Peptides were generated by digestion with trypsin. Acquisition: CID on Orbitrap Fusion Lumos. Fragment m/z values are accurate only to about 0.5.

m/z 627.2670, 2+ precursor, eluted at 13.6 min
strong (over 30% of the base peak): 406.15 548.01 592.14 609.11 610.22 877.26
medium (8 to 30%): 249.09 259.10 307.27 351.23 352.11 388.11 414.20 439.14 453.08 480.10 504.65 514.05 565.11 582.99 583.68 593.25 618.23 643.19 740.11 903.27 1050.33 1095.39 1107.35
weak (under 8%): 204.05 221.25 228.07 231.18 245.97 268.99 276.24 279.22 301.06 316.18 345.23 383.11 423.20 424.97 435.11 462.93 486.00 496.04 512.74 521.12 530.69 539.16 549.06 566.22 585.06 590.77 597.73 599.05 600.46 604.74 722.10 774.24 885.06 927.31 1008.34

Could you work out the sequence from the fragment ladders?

The precursor sits at m/z 627.2670 with charge 2+, so the neutral mass is 1252.519 Da.

y ladder, read from the C-terminal end, beginning with water plus a proton (19.018):
y2 204.05: +185.03 = a gap consistent with A + N, or G + K/Q
y3 351.23: +147.18 = F
y4 480.10: +128.87 = E
y? 877.26: +397.16 = residues not identified by this step
y? 1008.34: +131.08 = M
y? 1095.39: +87.05 = S
Step from the last y ion to MH+: 158.14 = a gap consistent with A + S, or G + T

Series: b; read from: N-terminus; start: a proton (1.007):
b? 245.97: +244.96 = a gap consistent with M + N
b? 514.05: +268.08 = a gap consistent with H + M
b? 643.19: +129.14 = E
b? 774.24: +131.05 = M
b? 903.27: +129.03 = E
b? 1050.33: +147.06 = F
b? 1107.35: +57.02 = G
Whole peptide (MH+, less water) minus the last b ion: 128.17 = K/Q

From b 514.05, y 877.26 and the neutral mass: 136.78 = H

From these steps alone: {158.14}SMHEMEFG(K/Q).

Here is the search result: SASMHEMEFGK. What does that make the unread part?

Gap 158.14 -> SA (158.069)
The peptide's calculated mass is 1252.522 Da.

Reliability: 0.99
Annotated peaks:
* 548.01 = y9++
* 877.26 = y7
* 903.27 = b8
* 618.23 = p-H2O++
* 351.23 = y3
* 504.65 = y8++
* 439.14 = y7++
* 1095.39 = y9
* 1107.35 = b10
* 1050.33 = b9
* 583.68 = y10++
* 480.10 = y4
* 643.19 = b6
* 514.05 = b5
* 1008.34 = y8
* 774.24 = b7
* 228.07 = b3-H2O
* 496.04 = b5-H2O
* 204.05 = y2
* 245.97 = b3